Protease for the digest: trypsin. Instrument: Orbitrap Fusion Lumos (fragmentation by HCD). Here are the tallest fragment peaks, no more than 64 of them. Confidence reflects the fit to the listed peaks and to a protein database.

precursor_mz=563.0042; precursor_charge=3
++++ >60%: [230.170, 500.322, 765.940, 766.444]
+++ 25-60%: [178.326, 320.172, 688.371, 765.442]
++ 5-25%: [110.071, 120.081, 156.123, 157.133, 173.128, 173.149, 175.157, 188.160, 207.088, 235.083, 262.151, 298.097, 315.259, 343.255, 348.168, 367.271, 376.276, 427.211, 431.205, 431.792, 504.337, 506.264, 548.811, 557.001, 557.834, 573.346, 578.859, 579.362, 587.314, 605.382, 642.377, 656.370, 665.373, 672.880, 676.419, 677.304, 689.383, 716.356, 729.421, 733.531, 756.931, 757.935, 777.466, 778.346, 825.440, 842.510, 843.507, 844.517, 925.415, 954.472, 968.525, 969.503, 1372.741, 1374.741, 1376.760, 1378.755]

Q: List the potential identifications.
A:
- [TMT6plex]-ITEDHEK[TMT6plex]K[TMT6plex]: 0.99

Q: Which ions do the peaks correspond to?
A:
110.07	Imm-H
230.17	tag ion
315.26	a1
343.26	b1
367.27	y2++
376.28	y1
431.79	y3++
500.32	y4++
557.00	p-H2O+++
557.83	y5++
573.35	b3
656.37	b7++
672.88	y7++
688.37	b4
733.53	y2
954.47	b6

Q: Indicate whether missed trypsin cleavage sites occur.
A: Missed cleavages: 1; C-terminal to K7.

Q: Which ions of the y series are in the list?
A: y1, y2, y3, y4, y5 and y7.

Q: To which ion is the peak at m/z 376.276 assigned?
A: The ion observed at m/z 376.276 is y1. It represents the last residue (K), charge 1+.